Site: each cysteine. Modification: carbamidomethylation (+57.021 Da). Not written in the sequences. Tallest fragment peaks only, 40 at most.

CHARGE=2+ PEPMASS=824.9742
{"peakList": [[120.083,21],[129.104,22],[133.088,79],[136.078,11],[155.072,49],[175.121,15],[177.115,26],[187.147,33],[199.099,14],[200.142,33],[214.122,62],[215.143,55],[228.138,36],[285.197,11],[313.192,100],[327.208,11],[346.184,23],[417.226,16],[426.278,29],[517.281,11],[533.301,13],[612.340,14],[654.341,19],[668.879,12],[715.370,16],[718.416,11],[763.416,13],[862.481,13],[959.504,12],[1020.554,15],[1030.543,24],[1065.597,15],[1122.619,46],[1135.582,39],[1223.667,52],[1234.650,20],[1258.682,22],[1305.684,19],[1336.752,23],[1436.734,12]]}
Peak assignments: 175.121 -> y1+, 187.147 -> LT-CO internal, 200.142 -> NI-CO internal, 214.122 -> b2+, 215.143 -> LT internal, 228.138 -> NI internal, 285.197 -> a3+, 313.192 -> b3+, 426.278 -> b4+, 517.281 -> y4+, 533.301 -> y10++, 612.340 -> y12++, 654.341 -> y5+, 668.879 -> y13++, 718.416 -> y14++, 1065.597 -> y10+, 1122.619 -> y11+, 1223.667 -> y12+, 1336.752 -> y13+
Suggested sequence: (carb)-GIVLTGGGALLHNIDR
Confidence: 80%
Alternative assignments: anything else - 20%

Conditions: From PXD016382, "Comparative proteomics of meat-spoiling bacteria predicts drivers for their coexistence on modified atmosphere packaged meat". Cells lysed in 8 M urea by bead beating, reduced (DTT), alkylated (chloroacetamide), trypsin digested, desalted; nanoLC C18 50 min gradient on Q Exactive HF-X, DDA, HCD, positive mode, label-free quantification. Recorded for this sample: material: bacterial cells; medium: meat simulation medium; time: exponential growth phase. The peptides come from proteins digested with trypsin. The instrument in this experiment was Q Exactive HF-X; ions were fragmented by HCD.